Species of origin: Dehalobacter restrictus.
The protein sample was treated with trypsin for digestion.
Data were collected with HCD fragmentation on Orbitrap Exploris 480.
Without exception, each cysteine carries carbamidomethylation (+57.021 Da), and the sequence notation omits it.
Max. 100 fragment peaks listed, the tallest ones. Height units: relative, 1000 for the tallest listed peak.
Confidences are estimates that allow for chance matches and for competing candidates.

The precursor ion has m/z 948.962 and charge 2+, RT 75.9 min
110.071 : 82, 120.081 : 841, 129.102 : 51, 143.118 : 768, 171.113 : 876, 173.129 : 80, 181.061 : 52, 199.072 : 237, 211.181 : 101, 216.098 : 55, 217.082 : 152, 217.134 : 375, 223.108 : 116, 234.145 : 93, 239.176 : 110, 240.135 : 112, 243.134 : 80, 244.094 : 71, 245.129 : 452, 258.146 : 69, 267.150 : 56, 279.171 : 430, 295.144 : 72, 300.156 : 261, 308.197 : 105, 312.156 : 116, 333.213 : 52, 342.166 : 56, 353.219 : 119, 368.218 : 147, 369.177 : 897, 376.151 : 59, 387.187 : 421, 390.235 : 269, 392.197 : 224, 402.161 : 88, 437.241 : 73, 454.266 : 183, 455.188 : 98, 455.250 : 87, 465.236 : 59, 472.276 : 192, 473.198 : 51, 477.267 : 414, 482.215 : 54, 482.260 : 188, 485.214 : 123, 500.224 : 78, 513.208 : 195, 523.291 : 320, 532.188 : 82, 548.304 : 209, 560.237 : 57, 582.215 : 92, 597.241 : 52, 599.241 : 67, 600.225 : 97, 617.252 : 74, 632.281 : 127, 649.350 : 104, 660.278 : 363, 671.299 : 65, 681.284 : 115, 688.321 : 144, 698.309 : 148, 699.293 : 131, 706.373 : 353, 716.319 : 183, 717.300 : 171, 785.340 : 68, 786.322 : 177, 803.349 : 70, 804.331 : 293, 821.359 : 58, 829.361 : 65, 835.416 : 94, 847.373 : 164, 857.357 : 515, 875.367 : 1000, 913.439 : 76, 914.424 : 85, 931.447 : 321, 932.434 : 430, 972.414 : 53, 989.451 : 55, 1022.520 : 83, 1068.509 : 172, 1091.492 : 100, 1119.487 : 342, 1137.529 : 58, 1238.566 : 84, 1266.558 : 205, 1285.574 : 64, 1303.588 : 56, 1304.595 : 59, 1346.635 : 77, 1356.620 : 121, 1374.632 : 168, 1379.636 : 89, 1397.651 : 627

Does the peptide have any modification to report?
The answer is no.

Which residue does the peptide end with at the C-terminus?
Leucine or isoleucine (L/I)

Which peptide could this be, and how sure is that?
1. GLESIPYDHFGSAPFFL | 99%

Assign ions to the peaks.
110.071,Imm-H
120.081,Imm-F
143.118,a2
171.113,b2
216.098,int. GSA
279.171,y2
300.156,b3
369.177,b4-H2O
376.151,int. PYD
387.187,b4
392.197,int. PFF
482.260,b5-H2O
513.208,int. PYDH
523.291,y4
660.278,int. PYDHF
717.300,int. PYDHFG
1137.529,y10
1285.574,b12-H2O
1303.588,b12
1304.595,b12 13C
1346.635,a13
1356.620,b13-H2O
1374.632,b13
1379.636,y12-H2O
1397.651,y12